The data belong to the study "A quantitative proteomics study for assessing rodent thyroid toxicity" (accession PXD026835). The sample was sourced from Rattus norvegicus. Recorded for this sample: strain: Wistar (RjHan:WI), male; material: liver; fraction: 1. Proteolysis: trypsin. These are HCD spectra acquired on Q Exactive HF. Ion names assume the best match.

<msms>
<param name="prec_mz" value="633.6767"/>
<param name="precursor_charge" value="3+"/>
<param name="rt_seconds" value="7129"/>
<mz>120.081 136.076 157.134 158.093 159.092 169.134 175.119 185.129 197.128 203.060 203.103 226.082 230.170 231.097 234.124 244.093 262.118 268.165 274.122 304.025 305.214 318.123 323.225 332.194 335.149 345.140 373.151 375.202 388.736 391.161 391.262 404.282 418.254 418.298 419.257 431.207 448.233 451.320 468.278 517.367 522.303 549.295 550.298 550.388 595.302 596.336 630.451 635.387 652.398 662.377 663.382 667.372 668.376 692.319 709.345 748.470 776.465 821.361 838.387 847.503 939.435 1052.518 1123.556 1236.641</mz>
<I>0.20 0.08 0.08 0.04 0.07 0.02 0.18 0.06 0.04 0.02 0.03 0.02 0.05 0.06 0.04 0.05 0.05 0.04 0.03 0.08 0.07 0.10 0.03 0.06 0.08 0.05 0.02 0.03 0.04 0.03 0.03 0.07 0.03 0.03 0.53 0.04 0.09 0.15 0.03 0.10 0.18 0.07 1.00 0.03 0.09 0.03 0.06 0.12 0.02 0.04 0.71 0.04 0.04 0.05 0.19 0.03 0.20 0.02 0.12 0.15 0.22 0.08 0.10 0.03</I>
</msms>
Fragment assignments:
| m/z | ion |
|---|---|
| 120.081 | immonium F |
| 157.134 | int. IA-CO |
| 158.093 | y1-NH3 |
| 175.119 | y1 |
| 185.129 | int. IA |
| 203.103 | int. TE-CO |
| 226.082 | int. EN-H2O |
| 231.097 | int. TE |
| 234.124 | int. NF-CO |
| 244.093 | int. EN |
| 262.118 | int. NF |
| 274.122 | int. LC(+57.02) |
| 305.214 | whole tag |
| 318.123 | y2-NH3 |
| 335.149 | y2 |
| 345.140 | int. TEN |
| 373.151 | int. ENF-H2O |
| 375.202 | int. NFL |
| 391.161 | int. ENF |
| 391.262 | a1 |
| 419.257 | b1 |
| 431.207 | y3-NH3 |
| 448.233 | y3 |
| 522.303 | a2 |
| 550.298 | b2 |
| 595.302 | y4 |
| 635.387 | a3 |
| 663.382 | b3 |
| 692.319 | y5-NH3 |
| 709.345 | y5 |
| 748.470 | a4 |
| 776.465 | b4 |
| 821.361 | y6-NH3 |
| 838.387 | y6 |
| 847.503 | b5 |
| 939.435 | y7 |
| 1052.518 | y8 |
| 1123.556 | y9 |
| 1236.641 | y10 |
Hits:
- (+304.21)-NMIIALTENFLC(+57.02)R (confidence 0.99)
Monoisotopic mass: 1898.0079 Da; Precursor error: +0.2 ppm; Share of listed intensity explained: 80%; Cleavages seen: 12 of 12; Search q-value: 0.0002; From protein: UDP-glucuronosyltransferase 1A1 (Ugt1a1, Q64550); Organism: Rattus norvegicus